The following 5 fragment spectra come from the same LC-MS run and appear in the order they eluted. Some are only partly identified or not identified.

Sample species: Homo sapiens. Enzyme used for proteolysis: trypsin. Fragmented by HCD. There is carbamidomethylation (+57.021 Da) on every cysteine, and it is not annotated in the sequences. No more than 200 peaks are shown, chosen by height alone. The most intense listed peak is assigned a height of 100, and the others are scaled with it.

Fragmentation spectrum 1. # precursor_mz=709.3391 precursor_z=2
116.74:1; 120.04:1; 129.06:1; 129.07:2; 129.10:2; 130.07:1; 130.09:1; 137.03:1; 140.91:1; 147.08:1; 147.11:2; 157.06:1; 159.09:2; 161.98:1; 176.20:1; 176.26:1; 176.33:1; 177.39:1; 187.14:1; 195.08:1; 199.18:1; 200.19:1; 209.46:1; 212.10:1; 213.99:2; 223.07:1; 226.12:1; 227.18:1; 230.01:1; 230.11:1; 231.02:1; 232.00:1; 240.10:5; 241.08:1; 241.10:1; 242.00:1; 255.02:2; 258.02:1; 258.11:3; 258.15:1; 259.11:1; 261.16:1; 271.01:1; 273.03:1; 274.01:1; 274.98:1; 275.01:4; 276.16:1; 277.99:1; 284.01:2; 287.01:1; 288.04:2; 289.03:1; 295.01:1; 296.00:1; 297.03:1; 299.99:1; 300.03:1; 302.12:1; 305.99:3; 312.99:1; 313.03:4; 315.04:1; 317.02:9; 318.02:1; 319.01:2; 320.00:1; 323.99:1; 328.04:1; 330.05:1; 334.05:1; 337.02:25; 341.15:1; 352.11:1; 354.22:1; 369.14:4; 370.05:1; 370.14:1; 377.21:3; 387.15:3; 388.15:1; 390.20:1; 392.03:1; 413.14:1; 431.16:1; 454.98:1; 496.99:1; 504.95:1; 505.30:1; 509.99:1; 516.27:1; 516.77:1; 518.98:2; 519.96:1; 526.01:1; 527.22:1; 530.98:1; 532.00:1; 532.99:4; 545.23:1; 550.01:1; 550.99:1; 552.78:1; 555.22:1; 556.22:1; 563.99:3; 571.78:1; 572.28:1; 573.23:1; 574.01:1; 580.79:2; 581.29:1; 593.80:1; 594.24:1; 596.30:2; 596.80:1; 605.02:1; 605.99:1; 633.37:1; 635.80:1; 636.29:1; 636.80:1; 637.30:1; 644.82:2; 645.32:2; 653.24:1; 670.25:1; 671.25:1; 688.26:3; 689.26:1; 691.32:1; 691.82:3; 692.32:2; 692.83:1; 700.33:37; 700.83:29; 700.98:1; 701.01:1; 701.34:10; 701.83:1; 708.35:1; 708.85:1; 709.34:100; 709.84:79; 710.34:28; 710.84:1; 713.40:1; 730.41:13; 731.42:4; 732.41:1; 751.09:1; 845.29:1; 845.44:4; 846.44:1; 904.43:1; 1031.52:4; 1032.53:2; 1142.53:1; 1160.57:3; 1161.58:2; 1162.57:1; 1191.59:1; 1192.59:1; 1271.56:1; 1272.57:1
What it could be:
* EQEWDPQKTEK: 99%
Fragment ions: 147.11 y1+, 276.16 y2+, 377.21 y3+, 505.30 y4+, 633.37 y5+, 730.41 y6+, 845.44 y7+, 1031.52 y8+, 516.27 y8++, 1160.57 y9+, 580.79 y9++, 644.82 y10++, 258.11 b2+, 387.15 b3+, 573.23 b4+, 688.26 b5+, 1142.53 b9+, 1271.56 b10+, 129.10 y1-H2O+, 130.09 y1-NH3+, 258.15 y2-H2O+, 713.40 y6-NH3+, 571.78 y9-H2O++, 572.28 y9-NH3++, 635.80 y10-H2O++, 636.29 y10-NH3++, 240.10 b2-H2O+, 241.08 b2-NH3+, 369.14 b3-H2O+, 555.22 b4-H2O+, 556.22 b4-NH3+, 670.25 b5-H2O+, 230.11 a2+, 700.33 prec-H2O++, 709.34 prec++, 226.12 internal PQ, 302.12 internal WD, 341.15 internal DPQ, 354.22 internal PQK, 413.14 internal EWD-H2O, 431.16 internal EWD, 527.22 internal WDPQ, 159.09 immonium W, 241.10 b2-H2O+ isotope, 259.11 b2+ isotope, 388.15 b3+ isotope, 516.77 y8++ isotope, 581.29 y9++ isotope, 645.32 y10++ isotope, 671.25 b5-H2O+ isotope, 689.26 b5+ isotope, 700.83 prec-H2O++ isotope, 701.34 prec-H2O++ 2nd isotope, 709.84 prec++ isotope, 710.34 prec++ 2nd isotope, 710.84 prec++ 3rd isotope, 731.42 y6+ isotope, 846.44 y7+ isotope, 1032.53 y8+ isotope, 1161.58 y9+ isotope, 1272.57 b10+ isotope

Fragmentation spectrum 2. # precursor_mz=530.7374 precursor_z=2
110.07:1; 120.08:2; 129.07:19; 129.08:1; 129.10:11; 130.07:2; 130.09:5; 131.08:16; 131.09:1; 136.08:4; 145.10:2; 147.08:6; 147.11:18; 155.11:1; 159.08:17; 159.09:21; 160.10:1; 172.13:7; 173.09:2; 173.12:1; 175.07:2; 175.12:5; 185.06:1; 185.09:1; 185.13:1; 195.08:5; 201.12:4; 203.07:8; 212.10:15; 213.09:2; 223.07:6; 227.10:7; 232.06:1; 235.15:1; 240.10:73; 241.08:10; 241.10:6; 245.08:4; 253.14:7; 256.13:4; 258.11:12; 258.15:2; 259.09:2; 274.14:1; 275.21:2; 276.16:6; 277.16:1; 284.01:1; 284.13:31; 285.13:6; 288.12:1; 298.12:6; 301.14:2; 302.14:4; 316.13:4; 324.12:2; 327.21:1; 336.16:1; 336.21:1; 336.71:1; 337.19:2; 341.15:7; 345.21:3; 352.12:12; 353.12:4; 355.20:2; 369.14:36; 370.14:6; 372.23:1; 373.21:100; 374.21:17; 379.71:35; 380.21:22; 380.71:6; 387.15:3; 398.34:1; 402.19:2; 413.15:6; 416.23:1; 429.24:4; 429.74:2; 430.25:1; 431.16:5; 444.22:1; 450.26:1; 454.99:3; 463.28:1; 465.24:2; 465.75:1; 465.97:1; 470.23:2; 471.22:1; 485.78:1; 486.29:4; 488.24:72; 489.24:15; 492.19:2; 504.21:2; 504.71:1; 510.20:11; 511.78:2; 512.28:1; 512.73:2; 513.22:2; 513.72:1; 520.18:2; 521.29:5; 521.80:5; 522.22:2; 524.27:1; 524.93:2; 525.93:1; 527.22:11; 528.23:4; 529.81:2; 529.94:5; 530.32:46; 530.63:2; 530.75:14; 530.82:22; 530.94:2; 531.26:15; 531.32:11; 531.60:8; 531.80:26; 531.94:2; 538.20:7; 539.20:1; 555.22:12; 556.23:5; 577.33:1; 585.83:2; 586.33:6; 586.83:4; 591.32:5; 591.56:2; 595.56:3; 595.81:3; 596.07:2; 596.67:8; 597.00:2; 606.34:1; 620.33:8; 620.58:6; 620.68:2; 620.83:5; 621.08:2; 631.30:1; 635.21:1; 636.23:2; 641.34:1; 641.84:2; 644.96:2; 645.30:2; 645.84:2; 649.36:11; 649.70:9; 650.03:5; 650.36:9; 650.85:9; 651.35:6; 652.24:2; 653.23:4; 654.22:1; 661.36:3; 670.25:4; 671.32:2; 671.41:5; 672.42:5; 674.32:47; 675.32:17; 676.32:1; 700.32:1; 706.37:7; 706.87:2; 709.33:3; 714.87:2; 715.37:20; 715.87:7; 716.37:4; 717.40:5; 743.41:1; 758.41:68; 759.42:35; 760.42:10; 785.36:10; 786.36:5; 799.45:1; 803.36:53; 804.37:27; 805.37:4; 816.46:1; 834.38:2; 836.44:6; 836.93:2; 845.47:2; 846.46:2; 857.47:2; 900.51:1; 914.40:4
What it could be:
* EQEWDPQ(deam)K: 70%
* EQEWDPEK: 25%
Fragment ions (top candidate): 147.11 y1+, 276.16 y2+, 373.21 y3+, 488.24 y4+, 674.32 y5+, 803.36 y6+, 402.19 y6++, 258.11 b2+, 129.10 y1-H2O+, 130.09 y1-NH3+, 258.15 y2-H2O+, 355.20 y3-H2O+, 470.23 y4-H2O+, 785.36 y6-H2O+, 914.40 y7-NH3+, 240.10 b2-H2O+, 241.08 b2-NH3+, 369.14 b3-H2O+, 555.22 b4-H2O+, 670.25 b5-H2O+, 522.22 prec-NH3++, 185.09 internal DP-CO, 213.09 internal DP, 227.10 internal PQ(deam), 298.12 internal EW-H2O, 316.13 internal EW, 413.15 internal EWD-H2O, 431.16 internal EWD, 159.09 immonium W, 131.09 y1-NH3+ isotope, 160.10 immonium W isotope, 241.10 b2-H2O+ isotope, 370.14 b3-H2O+ isotope, 374.21 y3+ isotope, 489.24 y4+ isotope, 556.23 b4-H2O+ isotope, 675.32 y5+ isotope, 676.32 y5+ 2nd isotope, 786.36 y6-H2O+ isotope, 804.37 y6+ isotope, 805.37 y6+ 2nd isotope

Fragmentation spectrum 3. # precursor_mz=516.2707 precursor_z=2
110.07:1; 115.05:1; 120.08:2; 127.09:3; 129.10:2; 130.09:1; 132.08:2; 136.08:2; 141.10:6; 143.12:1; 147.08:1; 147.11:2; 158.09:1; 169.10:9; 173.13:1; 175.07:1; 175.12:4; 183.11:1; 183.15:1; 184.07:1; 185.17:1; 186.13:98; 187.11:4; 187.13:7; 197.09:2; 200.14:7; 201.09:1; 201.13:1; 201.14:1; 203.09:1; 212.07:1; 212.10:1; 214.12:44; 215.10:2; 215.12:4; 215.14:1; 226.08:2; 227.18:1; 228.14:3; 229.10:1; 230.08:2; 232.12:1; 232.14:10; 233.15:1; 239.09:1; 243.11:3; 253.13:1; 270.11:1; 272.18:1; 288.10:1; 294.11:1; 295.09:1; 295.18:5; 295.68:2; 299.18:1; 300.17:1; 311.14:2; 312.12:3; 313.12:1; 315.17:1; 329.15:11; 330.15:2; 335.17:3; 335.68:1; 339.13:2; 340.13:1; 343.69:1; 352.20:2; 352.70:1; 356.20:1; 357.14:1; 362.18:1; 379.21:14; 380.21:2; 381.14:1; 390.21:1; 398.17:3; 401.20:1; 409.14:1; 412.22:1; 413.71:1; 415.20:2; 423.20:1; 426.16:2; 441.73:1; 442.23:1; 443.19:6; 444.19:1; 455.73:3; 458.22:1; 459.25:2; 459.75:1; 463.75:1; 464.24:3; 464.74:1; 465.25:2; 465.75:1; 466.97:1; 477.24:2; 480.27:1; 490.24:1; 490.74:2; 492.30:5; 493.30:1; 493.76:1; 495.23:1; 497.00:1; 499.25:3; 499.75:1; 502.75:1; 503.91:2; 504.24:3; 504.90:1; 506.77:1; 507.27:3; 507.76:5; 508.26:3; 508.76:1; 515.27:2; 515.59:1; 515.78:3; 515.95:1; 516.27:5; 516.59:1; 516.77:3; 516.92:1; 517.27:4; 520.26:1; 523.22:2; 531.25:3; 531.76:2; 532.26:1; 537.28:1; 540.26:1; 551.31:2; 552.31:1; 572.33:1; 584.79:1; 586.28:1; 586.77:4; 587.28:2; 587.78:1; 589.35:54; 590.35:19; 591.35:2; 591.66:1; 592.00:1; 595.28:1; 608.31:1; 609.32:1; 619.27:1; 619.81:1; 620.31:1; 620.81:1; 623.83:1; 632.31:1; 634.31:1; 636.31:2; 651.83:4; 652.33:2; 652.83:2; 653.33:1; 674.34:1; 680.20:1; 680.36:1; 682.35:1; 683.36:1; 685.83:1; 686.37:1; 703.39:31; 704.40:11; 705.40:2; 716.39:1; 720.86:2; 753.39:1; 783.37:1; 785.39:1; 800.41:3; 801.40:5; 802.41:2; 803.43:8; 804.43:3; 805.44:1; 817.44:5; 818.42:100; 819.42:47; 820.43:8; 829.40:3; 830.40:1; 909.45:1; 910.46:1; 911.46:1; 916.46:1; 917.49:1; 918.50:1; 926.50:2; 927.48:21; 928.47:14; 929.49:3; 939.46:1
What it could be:
* NVN(deam)NPIFGR: 99%
Fragment ions: 175.12 y1+, 232.14 y2+, 379.21 y3+, 492.30 y4+, 589.35 y5+, 295.18 y5++, 703.39 y6+, 352.20 y6++, 818.42 y7+, 917.49 y8+, 459.25 y8++, 214.12 b2+, 329.15 b3+, 443.19 b4+, 158.09 y1-NH3+, 362.18 y3-NH3+, 572.33 y5-NH3+, 686.37 y6-NH3+, 343.69 y6-NH3++, 801.40 y7-NH3+, 401.20 y7-NH3++, 197.09 b2-NH3+, 311.14 b3-H2O+, 312.12 b3-NH3+, 426.16 b4-NH3+, 523.22 b5-NH3+, 636.31 b6-NH3+, 783.37 b7-NH3+, 186.13 a2+, 415.20 a4+, 507.27 prec-H2O++, 507.76 prec-NH3++, 187.11 internal VN(deam)-CO, 212.10 internal NP, 215.10 internal VN(deam), 230.08 internal N(deam)N, 120.08 immonium F, 187.13 a2+ isotope, 215.12 b2+ isotope, 233.15 y2+ isotope, 295.68 y5++ isotope, 313.12 b3-NH3+ isotope, 330.15 b3+ isotope, 352.70 y6++ isotope, 380.21 y3+ isotope, 444.19 b4+ isotope, 459.75 y8++ isotope, 493.30 y4+ isotope, 508.26 prec-NH3++ isotope, 508.76 prec-NH3++ 2nd isotope, 590.35 y5+ isotope, 704.40 y6+ isotope, 705.40 y6+ 2nd isotope, 802.41 y7-NH3+ isotope, 819.42 y7+ isotope, 820.43 y7+ 2nd isotope, 918.50 y8+ isotope

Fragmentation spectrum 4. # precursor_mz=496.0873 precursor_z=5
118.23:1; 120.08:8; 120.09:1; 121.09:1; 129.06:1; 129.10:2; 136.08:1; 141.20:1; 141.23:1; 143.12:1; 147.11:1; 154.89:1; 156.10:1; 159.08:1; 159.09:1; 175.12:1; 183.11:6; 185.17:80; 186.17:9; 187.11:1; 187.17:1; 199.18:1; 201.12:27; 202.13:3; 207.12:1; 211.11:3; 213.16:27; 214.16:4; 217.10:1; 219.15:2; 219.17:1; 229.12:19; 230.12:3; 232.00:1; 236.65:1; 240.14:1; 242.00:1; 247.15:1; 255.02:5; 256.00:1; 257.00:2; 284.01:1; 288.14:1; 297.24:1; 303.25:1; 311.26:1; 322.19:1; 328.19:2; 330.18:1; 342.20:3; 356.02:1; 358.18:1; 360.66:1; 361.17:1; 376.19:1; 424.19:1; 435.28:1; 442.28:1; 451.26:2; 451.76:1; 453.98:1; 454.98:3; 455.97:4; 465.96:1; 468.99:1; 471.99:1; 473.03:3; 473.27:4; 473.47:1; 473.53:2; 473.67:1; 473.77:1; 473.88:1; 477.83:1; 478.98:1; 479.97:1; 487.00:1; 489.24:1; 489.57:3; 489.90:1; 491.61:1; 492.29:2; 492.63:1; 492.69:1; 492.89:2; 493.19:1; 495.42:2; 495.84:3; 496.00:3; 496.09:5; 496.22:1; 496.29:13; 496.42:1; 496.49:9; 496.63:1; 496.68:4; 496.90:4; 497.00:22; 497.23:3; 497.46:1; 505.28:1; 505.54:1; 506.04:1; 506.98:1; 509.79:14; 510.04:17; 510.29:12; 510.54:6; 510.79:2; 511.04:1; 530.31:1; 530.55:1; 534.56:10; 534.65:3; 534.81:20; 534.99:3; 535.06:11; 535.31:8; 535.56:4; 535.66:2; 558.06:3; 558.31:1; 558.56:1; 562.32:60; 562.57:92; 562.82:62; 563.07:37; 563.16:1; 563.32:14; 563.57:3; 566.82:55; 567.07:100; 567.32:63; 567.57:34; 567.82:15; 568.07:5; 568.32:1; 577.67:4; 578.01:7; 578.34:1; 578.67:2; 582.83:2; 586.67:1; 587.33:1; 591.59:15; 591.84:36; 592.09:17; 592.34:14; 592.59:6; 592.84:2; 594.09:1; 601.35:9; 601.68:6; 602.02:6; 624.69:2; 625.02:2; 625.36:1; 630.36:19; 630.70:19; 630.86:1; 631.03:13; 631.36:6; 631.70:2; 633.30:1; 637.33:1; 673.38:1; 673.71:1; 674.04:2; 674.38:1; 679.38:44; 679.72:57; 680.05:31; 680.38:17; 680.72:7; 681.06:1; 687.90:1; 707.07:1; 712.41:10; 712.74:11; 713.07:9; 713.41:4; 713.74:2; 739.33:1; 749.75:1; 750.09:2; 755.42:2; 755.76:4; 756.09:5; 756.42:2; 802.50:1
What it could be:
* LVEVFSAEKVYMVRLRNPLGR: 90%
Fragment ions: 175.12 y1+, 442.28 y4+, 687.90 y11++, 534.65 y13+++, 577.67 y14+++, 601.35 y15+++, 630.36 y16+++, 679.38 y17+++, 712.41 y18+++, 755.42 y19+++, 473.47 y20^5, 213.16 b2+, 342.20 b3+, 185.17 a2+, 496.09 prec^5, 328.19 internal VEV, 358.18 internal EVF-H2O, 376.19 internal EVF, 120.08 immonium F, 136.08 immonium Y, 121.09 immonium F isotope, 186.17 a2+ isotope, 187.17 a2+ 2nd isotope, 214.16 b2+ isotope, 473.67 y20^5 isotope, 473.88 y20^5 2nd isotope, 496.29 prec^5 isotope, 496.49 prec^5 2nd isotope, 496.68 prec^5 3rd isotope, 534.99 y13+++ isotope, 578.01 y14+++ isotope, 578.34 y14+++ 2nd isotope, 578.67 y14+++ 3rd isotope, 601.68 y15+++ isotope, 602.02 y15+++ 2nd isotope, 630.70 y16+++ isotope, 631.03 y16+++ 2nd isotope, 631.36 y16+++ 3rd isotope, 679.72 y17+++ isotope, 680.05 y17+++ 2nd isotope, 680.38 y17+++ 3rd isotope, 712.74 y18+++ isotope, 713.07 y18+++ 2nd isotope, 713.41 y18+++ 3rd isotope, 755.76 y19+++ isotope, 756.09 y19+++ 2nd isotope, 756.42 y19+++ 3rd isotope

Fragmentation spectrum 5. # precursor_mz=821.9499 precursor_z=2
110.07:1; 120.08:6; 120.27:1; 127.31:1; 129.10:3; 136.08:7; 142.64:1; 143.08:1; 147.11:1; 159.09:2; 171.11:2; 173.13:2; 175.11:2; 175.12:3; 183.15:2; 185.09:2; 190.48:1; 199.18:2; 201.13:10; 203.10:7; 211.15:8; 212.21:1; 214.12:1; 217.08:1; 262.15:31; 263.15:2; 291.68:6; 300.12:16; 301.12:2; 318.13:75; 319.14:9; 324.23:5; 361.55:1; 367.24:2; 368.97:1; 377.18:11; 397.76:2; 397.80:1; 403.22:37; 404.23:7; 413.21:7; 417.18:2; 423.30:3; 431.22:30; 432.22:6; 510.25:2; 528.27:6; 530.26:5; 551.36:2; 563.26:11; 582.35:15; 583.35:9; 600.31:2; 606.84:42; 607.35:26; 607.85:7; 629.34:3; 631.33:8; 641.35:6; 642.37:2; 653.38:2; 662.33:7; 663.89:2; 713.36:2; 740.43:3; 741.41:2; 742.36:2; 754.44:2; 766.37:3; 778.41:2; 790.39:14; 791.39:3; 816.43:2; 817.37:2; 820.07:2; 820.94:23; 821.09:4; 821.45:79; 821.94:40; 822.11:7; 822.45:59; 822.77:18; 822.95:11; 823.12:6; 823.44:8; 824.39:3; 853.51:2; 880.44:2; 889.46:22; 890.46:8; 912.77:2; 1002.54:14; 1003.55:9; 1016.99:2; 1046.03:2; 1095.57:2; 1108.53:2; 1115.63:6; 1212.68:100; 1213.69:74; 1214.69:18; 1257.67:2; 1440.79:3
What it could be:
* TTDIPIIVQVWN(deam)SR: 99%
Fragment ions: 175.12 y1+, 262.15 y2+, 377.18 y3+, 563.26 y4+, 662.33 y5+, 790.39 y6+, 889.46 y7+, 1002.54 y8+, 1115.63 y9+, 1212.68 y10+, 606.84 y10++, 1440.79 y12+, 203.10 b2+, 318.13 b3+, 431.22 b4+, 528.27 b5+, 641.35 b6+, 754.44 b7+, 853.51 b8+, 185.09 b2-H2O+, 300.12 b3-H2O+, 413.21 b4-H2O+, 510.25 b5-H2O+, 175.11 a2+, 403.22 a4+, 183.15 internal IP-CO, 211.15 internal IP, 217.08 internal TD, 324.23 internal IPI, 423.30 internal PIIV, 551.36 internal PIIVQ, 159.09 immonium W, 263.15 y2+ isotope, 301.12 b3-H2O+ isotope, 319.14 b3+ isotope, 404.23 a4+ isotope, 607.35 y10++ isotope, 607.85 y10++ 2nd isotope, 791.39 y6+ isotope, 890.46 y7+ isotope, 1003.55 y8+ isotope, 1213.69 y10+ isotope, 1214.69 y10+ 2nd isotope